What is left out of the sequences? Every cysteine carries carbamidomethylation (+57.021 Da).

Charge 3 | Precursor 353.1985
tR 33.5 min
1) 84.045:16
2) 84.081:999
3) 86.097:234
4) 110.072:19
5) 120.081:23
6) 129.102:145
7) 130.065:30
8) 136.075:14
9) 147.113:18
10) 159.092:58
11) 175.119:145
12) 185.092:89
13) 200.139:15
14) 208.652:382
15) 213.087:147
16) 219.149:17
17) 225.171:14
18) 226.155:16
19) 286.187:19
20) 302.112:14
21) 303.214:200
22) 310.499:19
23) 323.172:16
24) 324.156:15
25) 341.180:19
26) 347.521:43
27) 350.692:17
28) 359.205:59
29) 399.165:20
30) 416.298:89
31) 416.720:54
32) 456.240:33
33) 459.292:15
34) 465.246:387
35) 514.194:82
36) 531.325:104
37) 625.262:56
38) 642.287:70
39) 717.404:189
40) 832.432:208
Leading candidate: KPDWDLKR - almost certain, 99%
PTMs: none; Chemical formula: C48H76N14O13; Calculated mass: 1056.5716 Da; Precursor mass error: +1.9 ppm; Matched intensity: 92%; Protein: Coiled-coil domain-containing protein 12 (CCDC12, Q8WUD4); Protein positions: 111-118; Observed mass: 1056.574 Da
What each peak is: 84.081 -> imm. K-NH3, 86.097 -> imm. L/I, 159.092 -> imm. W, 175.119 -> y1, 185.092 -> int. PD-CO, 200.139 -> y3-NH3²⁺, 208.652 -> y3²⁺, 213.087 -> int. PD, 226.155 -> b2, 286.187 -> y2-NH3, 302.112 -> int. DW, 303.214 -> y2, 310.499 -> y7³⁺, 323.172 -> b3-H2O, 324.156 -> b3-NH3, 341.180 -> b3, 347.521 -> precursor-NH3³⁺, 350.692 -> y5-NH3²⁺, 359.205 -> y5²⁺, 399.165 -> int. PDW, 416.298 -> y3, 416.720 -> y6²⁺, 456.240 -> y7-H2O²⁺, 465.246 -> y7²⁺, 514.194 -> int. PDWD, 531.325 -> y4, 625.262 -> b5-NH3, 642.287 -> b5, 717.404 -> y5, 832.432 -> y6

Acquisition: The sample material stems from Homo sapiens. Experimental condition: strain: HEK293T; material: cells. Proteins were proteolysed with trypsin. Fragmentation technique: HCD.